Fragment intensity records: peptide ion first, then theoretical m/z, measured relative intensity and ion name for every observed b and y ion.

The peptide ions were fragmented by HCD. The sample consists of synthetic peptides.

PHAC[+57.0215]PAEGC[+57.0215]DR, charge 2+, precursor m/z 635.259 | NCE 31
235.12/100% b2
1035.40/82% y9
586.73/76% y10²⁺
804.33/63% y7
964.36/41% y8
306.16/15% b3
175.12/11% y1
466.19/10% b4

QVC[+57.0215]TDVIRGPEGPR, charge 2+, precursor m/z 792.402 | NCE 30
490.79/100% y9²⁺
329.19/92% y3
1255.61/47% b11
612.31/40% y6
175.12/13% y1
228.13/12% b2
678.84/11% y12²⁺
972.49/7% b8
728.37/6% y13²⁺
980.56/5% y9
555.29/5% y5
604.24/5% b5
548.30/4% y10²⁺

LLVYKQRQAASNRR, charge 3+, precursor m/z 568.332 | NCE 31
738.91/100% y12²⁺
227.18/71% b2
689.38/70% y11²⁺
175.12/57% y1
764.94/30% b13²⁺
607.84/22% y10²⁺
795.45/14% y13²⁺
326.24/11% b3

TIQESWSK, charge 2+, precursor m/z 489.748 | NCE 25
764.36/100% y6
215.14/39% b2
636.30/19% y5
382.68/14% y6²⁺
507.26/10% y4
439.22/7% y7²⁺
234.14/6% y2
343.20/4% b3
420.22/3% y3
877.44/2% y7
147.11/2% y1
472.24/1% b4
559.27/1% b5
745.35/1% b6
832.38/1% b7
254.13/1% y4²⁺

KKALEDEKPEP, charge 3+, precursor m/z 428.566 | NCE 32
116.07/100% y1
129.10/69% b2²⁺
342.17/17% y3
584.81/10% b10²⁺
714.33/9% y6
814.43/8% b7
470.26/5% y4
257.20/4% b2
245.11/4% y2
942.53/3% b8
685.39/3% b6
520.29/3% b9²⁺
570.36/3% b5
441.32/3% b4
285.68/2% b5²⁺
328.23/2% b3

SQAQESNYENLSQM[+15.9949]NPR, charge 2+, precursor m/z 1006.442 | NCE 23
748.34/100% y6
898.90/76% y15²⁺
1468.65/56% y12
975.47/54% y8
1264.54/49% b11
1104.51/47% y9
272.17/47% y2
863.38/37% y14²⁺
1267.57/34% y10
1597.69/33% y13
661.31/32% y5
386.21/29% y3
544.24/29% b5
908.37/28% b8
1381.62/27% y11
533.25/26% y4
861.42/22% y7
1037.42/20% b9
415.19/18% b4
216.10/17% b2
1740.71/16% b15
1151.46/12% b10
745.31/12% b7
287.14/12% b3
631.27/11% b6
1351.58/11% b12
1626.67/10% b14
1479.63/7% b13
1725.75/4% y14
1796.79/2% y15
175.12/2% y1

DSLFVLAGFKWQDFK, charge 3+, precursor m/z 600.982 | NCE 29
743.40/100% y12²⁺
669.86/57% y11²⁺
620.33/45% y10²⁺
294.18/33% y2
799.94/28% y13²⁺
203.07/23% b2
563.79/19% y9²⁺
1126.57/15% y9
1055.53/15% y8
316.15/13% b3
723.35/10% y5
1239.65/8% y10
147.11/7% y1
528.27/7% y8²⁺
851.44/6% y6
463.22/4% b4
998.51/4% y7
409.21/4% y3
537.27/3% y4
426.22/2% y6²⁺
843.46/2% y14²⁺
562.29/2% b5
499.76/1% y7²⁺
1338.72/1% y11
675.37/1% b6
1078.59/1% b10

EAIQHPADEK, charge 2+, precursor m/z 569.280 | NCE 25
862.41/100% b8
276.16/97% y2
559.27/86% y5
824.39/83% y7
696.33/66% y6
469.24/37% y8²⁺
579.29/35% b5
147.11/19% y1
991.45/18% b9
201.09/15% b2

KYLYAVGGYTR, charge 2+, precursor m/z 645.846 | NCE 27
999.53/100% y9
886.44/96% y8
723.38/74% y7
553.27/69% y5
1162.59/67% y10
652.34/55% y6
405.25/31% b3
292.17/30% b2
568.31/20% b4
639.35/19% b5
738.42/18% b6
496.25/9% y4
175.12/7% y1
276.17/3% y2
795.44/2% b7
581.80/2% y10²⁺
439.23/2% y3
1116.57/2% b10
1015.52/1% b9
852.46/1% b8
443.72/1% y8²⁺
508.27/1% b9²⁺
558.79/1% b10²⁺

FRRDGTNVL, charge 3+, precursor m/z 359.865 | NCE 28
424.21/100% b7²⁺
132.10/20% y1
288.16/8% b4²⁺
367.19/6% b6²⁺
473.75/5% b8²⁺
847.42/3% b7
316.67/1% b5²⁺
231.17/1% y2

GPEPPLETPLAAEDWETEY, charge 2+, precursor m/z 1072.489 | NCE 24
821.40/100% b8
1417.68/87% b14
720.36/73% b7
1102.58/68% b11
1173.61/53% b12
1323.57/49% y11
1603.76/47% b15
1732.81/46% b16
1302.66/43% b13
1031.54/42% b10
412.17/35% y3
284.12/15% b3
591.31/12% b6
1833.85/11% b17
1424.62/10% y12

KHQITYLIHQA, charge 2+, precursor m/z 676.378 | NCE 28
612.33/100% y10²⁺
355.17/61% y3
631.85/48% b10²⁺
567.82/47% b9²⁺
997.58/45% b8
266.16/31% b2
1086.59/30% y9
218.11/22% y2
1134.64/18% b9
958.54/17% y8
845.45/17% y7
884.50/16% b7
468.26/11% y4
394.22/11% b3
507.30/10% b4
581.34/7% y5
744.40/6% y6
771.41/6% b6
1223.65/5% y10
608.35/3% b5
442.75/2% b7²⁺

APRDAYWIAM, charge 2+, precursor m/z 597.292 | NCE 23
973.49/100% b8
860.40/81% b7
221.10/76% y2
487.25/71% b8²⁺
522.77/60% b9²⁺
430.71/34% b7²⁺
150.06/24% y1
1044.53/24% b9
674.33/13% b6
334.18/9% y3
520.26/4% y4